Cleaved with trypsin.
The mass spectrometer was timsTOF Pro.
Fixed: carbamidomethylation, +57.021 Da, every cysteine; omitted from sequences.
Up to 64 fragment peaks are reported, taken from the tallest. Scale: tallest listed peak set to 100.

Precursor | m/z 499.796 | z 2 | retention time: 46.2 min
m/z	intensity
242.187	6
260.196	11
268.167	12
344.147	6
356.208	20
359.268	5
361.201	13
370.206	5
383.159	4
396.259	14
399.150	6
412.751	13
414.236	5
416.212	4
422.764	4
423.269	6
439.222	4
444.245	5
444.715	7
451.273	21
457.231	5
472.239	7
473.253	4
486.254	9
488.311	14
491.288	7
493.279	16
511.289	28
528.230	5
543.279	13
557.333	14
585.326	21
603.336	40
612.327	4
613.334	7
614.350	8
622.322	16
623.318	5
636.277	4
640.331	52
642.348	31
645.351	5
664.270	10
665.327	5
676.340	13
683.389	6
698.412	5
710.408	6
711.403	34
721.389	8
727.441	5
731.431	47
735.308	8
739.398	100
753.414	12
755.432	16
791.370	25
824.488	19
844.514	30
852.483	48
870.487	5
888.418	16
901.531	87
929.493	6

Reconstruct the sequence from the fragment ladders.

Precursor m/z = 499.796, charge = 2+, neutral mass = 997.577 Da.

Start at 19.018 (water plus a proton) and follow the y series from the C-terminus:
y2 260.196: +241.178 = tentatively K + L/I, order unknown
y3 359.268: +99.072 = V
y4 488.311: +129.043 = E
y5 603.336: +115.025 = D
y6 731.431: +128.095 = K
y7 844.514: +113.083 = L/I
y8 901.531: +57.017 = G
The last y ion falls 97.05 short of MH+, which corresponds to P

The b series goes from the N-terminus, and its starting value is a proton (1.007):
b 268.167: +267.160 = a stretch of undetermined residues
b 396.259: +128.092 = K
b 511.289: +115.030 = D
b 640.331: +129.042 = E
b 739.398: +99.067 = V
b 852.483: +113.085 = L/I
The whole peptide (MH+ - H2O) lies 128.09 above the last b ion, matching K

The peptide matched here is PGLKDEVLK; its mass is calculated as 997.581 Da. These steps cannot tell L from I.

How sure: confident, 99%
Assigned peaks: 260.196 (y2); 359.268 (y3); 488.311 (y4); 603.336 (y5); 731.431 (y6); 844.514 (y7); 422.764 (y7++); 901.531 (y8); 451.273 (y8++); 268.167 (b3); 396.259 (b4); 511.289 (b5); 640.331 (b6); 739.398 (b7); 370.206 (b7++); 852.483 (b8); 242.187 (y2-H2O); 585.326 (y5-H2O); 493.279 (b5-H2O); 622.322 (b6-H2O); 721.389 (b7-H2O); 361.201 (b7-H2O++); 711.403 (a7); 824.488 (a8); 491.288 (parent-NH3++); 344.147 (int(DEV)); 414.236 (int(GLKD)); 457.231 (int(DEVL)); 472.239 (int(KDEV)); 486.254 (int(LKDE))